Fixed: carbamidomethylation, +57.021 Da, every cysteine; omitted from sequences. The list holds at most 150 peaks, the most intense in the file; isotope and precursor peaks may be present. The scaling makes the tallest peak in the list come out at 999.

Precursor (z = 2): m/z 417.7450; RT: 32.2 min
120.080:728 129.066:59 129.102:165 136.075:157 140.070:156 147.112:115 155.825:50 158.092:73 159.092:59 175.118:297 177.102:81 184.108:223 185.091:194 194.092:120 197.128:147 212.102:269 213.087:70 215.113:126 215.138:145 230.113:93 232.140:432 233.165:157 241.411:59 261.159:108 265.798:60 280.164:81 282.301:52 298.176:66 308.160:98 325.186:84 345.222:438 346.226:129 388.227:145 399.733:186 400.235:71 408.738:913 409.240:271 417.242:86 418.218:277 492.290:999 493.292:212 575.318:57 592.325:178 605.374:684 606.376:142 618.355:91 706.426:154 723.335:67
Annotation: 175.12 = y1 +R, 232.14 = y2 +G, 345.22 = y3 +L, 492.29 = y4 +F, 605.37 = y5 +I, 706.43 = y6 +T, 230.11 = b2 +QT, 158.09 = y1-NH3, 215.11 = y2-NH3, 212.10 = b2-H2O, 213.09 = b2-NH3, 325.19 = b3-H2O, 408.74 = p-H2O++, 197.13 = internal-TI-H2O, 215.14 = internal-TI, 233.17 = internal-IF-CO, 261.16 = internal-IF, 120.08 = imm. F, 346.23 = y3 13C, 409.24 = p-H2O++ 13C, 493.29 = y4 13C, 606.38 = y5 13C
Call: QTIFLGR
How sure: 0.95
Modified residues: none; Chemical formula: C38H63N11O10; Theoretical neutral mass: 833.4759 Da; Mass error: -0.6 ppm; Bond coverage: 6 of 6; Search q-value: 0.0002

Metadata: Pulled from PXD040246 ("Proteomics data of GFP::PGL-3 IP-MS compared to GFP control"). Taxon: Caenorhabditis elegans. Recorded for this sample: material: embryos; treatment: heat stress (26 °C); extract: GFP-Trap immunoprecipitation. Proteolytic enzyme: trypsin. These are HCD spectra acquired on Orbitrap Exploris 480.